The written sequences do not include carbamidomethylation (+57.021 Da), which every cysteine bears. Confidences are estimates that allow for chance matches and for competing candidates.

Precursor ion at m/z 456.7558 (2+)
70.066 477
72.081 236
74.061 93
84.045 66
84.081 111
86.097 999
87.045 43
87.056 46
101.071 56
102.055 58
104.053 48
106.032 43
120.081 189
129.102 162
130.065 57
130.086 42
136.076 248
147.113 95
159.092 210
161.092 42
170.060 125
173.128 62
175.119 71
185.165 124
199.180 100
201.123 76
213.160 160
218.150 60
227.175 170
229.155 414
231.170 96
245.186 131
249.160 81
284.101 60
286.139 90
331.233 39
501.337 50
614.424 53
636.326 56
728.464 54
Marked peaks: no assignments
Possible sequences: unassigned
Precursor neutral mass: 911.497 Da

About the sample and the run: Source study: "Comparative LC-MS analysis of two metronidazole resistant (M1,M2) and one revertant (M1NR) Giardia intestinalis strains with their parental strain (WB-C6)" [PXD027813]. Organism: Giardia lamblia ATCC 50803. Conditions of this sample: material: trophozoite cells; medium: TYI-S-33; strain: WB-C6; genotype: parental, metronidazole sensitive. The proteins had been digested by trypsin. Instrument: Q Exactive Plus, HCD.